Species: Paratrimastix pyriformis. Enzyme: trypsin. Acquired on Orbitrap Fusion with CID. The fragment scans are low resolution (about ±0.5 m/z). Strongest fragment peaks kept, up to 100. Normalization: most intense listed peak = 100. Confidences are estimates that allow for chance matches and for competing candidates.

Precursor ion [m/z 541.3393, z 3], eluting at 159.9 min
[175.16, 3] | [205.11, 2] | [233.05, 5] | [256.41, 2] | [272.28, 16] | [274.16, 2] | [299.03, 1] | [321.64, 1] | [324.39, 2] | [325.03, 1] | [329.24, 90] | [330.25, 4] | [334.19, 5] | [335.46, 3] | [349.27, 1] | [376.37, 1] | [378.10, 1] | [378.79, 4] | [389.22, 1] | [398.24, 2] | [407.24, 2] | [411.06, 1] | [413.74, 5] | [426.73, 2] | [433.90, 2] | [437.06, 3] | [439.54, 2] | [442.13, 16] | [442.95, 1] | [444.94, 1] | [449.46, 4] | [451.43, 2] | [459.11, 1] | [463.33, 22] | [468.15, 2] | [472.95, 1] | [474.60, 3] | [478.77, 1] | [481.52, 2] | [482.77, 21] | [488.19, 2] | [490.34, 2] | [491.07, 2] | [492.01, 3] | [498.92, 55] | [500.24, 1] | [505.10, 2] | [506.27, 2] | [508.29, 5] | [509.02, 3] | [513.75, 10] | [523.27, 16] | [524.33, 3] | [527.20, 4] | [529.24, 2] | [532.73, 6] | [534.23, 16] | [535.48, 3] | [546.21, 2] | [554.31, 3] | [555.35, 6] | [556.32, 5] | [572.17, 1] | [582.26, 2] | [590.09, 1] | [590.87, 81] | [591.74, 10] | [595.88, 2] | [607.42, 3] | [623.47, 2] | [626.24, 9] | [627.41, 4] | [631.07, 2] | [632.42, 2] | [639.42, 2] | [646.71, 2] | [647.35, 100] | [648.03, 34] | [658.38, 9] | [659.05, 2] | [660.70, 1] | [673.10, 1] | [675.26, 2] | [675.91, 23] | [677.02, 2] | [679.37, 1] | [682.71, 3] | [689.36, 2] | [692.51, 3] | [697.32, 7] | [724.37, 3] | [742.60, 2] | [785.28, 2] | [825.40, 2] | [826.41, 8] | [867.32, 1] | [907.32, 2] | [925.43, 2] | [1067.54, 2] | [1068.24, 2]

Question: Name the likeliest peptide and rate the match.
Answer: [+229.1629]-ALLMPAVAALLGPR - 0.99

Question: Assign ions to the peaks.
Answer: y1 (175.16), y2 (272.28), y3 (329.24), y4 (442.13), y4 13C (442.95), b7^2 (463.33), y10^2 (482.77), b8^2 (498.92), b3 (527.20), b9^2 (534.23), y5 (555.35), b10^2 (590.87), y6 (626.24), y6 13C (627.41), b11^2 (647.35), b4 (658.38), b12^2 (675.91), y7 (697.32), b13^2 (724.37), b6 (826.41), b9 (1067.54)

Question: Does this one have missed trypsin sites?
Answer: Missed sites: 0.

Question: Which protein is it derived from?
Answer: glutamine--tRNA ligase (PAPYR_2615, A0ABQ8URK0), residues 141 to 154.